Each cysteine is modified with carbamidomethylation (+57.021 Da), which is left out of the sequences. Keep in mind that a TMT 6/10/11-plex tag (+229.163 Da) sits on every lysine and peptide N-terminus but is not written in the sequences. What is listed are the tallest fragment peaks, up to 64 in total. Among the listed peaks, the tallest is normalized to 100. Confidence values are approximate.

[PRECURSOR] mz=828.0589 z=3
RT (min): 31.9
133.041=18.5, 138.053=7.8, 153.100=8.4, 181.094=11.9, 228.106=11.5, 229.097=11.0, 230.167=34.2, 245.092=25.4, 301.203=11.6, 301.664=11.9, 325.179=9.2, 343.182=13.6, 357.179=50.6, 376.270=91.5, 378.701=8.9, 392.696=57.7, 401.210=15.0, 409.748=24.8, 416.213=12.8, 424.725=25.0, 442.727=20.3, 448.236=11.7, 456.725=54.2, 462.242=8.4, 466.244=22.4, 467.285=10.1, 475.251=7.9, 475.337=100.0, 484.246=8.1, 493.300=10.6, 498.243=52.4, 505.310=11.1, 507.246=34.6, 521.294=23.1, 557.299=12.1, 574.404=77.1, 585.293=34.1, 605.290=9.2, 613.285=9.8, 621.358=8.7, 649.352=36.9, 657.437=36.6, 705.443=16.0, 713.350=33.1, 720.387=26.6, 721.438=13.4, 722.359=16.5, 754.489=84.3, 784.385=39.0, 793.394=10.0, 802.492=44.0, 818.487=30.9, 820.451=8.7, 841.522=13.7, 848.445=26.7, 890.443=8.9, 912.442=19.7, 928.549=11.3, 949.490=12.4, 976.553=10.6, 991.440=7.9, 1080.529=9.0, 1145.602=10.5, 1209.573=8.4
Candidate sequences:
  AM[+15.9949]HQAQTM[+15.9949]EGCSSPMVVK - 95%
  AM[+15.9949]HQAQTMEGCSSPM[+15.9949]VVK - 5%
Localization is not certain.
PTMs: oxidation on M2 and oxidation on M8
Precursor error: -13.7 ppm
Share of listed intensity explained: 62%
Bond coverage: 13 of 17
Protein match: CUGBP Elav-like family member 1 (Celf1, P28659)
Protein positions: 167-184
Order taken from the database: M8-C11
Fragment annotation, assuming the first:
133.041  imm C(cam)
229.097  int PM
230.167  tag ion
301.203  b1
357.179  b4(2+)
376.270  y1
392.696  b5(2+)
448.236  b2
456.725  b6(2+)
475.337  y2
498.243  b7-H2O(2+)
507.246  b7(2+)
521.294  b3-CH4SO
557.299  a3
574.404  y3
585.293  b3
649.352  b4-CH4SO
705.443  y4
713.350  b4
720.387  b5-CH4SO
784.385  b5
802.492  y5
848.445  b6-CH4SO
912.442  b6
949.490  b7-CH4SO
976.553  y7

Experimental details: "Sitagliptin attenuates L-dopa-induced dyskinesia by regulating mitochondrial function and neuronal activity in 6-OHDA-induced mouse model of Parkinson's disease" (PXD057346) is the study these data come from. Species sampled: Mus musculus. For digestion, trypsin was used. Note that the data were acquired on Orbitrap Exploris 240 with HCD fragmentation.